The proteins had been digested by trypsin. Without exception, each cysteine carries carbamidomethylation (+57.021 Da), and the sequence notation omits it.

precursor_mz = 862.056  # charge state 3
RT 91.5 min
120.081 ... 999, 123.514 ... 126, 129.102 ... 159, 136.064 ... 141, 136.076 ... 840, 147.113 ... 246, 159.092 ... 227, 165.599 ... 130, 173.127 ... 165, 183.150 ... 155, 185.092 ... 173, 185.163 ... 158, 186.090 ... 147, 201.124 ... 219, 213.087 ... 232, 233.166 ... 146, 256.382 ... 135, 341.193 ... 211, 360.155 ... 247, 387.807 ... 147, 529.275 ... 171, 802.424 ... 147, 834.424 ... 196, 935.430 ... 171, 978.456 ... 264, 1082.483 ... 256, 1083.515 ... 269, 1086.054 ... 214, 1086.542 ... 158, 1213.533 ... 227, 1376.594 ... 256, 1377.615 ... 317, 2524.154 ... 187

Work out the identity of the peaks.
147.113 -> y1 +K, 341.193 -> y3 +HG, 529.275 -> y5 +ST, 935.430 -> y8 +QYD, 1082.483 -> y9 +F, 1213.533 -> y10 +M, 1376.594 -> y11 +Y, 213.087 -> b2 +DP, 360.155 -> b3 +F, 978.456 -> b8, 129.102 -> y1-H2O, 185.092 -> a2, 120.081 -> F immonium, 136.076 -> Y immonium

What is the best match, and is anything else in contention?
DPFIDLNYMVYMFQYDSTHGK (confidence 0.99)

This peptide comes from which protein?
Glyceraldehyde-3-phosphate dehydrogenase (GAPDH, P04406), residues 35 to 55.

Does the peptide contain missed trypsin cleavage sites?
The peptide contains none.

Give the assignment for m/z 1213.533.
At m/z 1213.533: y10, corresponding to the last 10 residues (MFQYDSTHGK), charge 1+.

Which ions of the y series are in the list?
y1, y3, y5, y8, y9, y10 and y11.